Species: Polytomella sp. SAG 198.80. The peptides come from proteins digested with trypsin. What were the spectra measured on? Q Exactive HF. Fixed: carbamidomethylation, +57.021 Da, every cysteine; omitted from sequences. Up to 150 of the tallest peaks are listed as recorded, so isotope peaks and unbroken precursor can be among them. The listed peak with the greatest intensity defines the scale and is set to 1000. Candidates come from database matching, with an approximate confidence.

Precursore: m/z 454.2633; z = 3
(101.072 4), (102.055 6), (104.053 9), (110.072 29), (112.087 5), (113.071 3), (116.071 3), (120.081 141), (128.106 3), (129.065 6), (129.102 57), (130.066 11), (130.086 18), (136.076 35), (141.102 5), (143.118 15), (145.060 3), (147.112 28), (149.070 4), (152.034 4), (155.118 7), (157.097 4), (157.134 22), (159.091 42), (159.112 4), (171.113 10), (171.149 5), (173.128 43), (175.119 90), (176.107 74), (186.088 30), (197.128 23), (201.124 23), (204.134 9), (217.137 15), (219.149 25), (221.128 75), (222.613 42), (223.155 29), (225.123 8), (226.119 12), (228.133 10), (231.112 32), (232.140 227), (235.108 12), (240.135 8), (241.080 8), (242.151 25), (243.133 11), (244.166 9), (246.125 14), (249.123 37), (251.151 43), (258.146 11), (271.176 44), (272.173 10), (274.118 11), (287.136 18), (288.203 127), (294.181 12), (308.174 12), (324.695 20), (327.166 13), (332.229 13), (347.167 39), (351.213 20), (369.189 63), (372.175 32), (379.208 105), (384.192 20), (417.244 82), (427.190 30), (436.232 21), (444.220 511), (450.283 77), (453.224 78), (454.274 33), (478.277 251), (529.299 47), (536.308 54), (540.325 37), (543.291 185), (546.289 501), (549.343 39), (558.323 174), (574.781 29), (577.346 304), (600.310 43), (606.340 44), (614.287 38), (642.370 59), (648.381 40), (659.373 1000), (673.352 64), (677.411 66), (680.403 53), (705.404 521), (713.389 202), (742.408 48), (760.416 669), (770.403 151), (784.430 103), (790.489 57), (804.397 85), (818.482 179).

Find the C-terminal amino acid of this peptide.
It is arginine (R).

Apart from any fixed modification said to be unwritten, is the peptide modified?
Negative.

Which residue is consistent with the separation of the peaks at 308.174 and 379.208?
A difference of 71.034 is observed; it matches alanine (A), residue mass 71.037.

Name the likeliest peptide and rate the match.
HIGAVVAGLVPDGR
How sure: 99%
Competing matches: none close

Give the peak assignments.
y1 at 175.119, y2 at 232.140, y3 at 347.167, y4 at 444.220, y4++ at 222.613, y5 at 543.291, y7 at 713.389, y8 at 784.430, b2 at 251.151, b3 at 308.174, b4 at 379.208, b5 at 478.277, b6 at 577.346, b7 at 648.381, b7++ at 324.695, b8 at 705.404, b9 at 818.482, y4-NH3 at 427.190, a2 at 223.155, a4 at 351.213, a5 at 450.283, a8 at 677.411, a9 at 790.489, int GAV at 228.133, int IGA at 242.151, immonium H at 110.072, immonium R-NH3 at 112.087

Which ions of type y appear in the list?
y1, y2, y3, y4, y5, y7 and y8.

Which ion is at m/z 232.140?
m/z 232.140 is identified as y2, representing the last 2 residues (GR), charge 1+.

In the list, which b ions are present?
b2, b3, b4, b5, b6, b7, b8 and b9.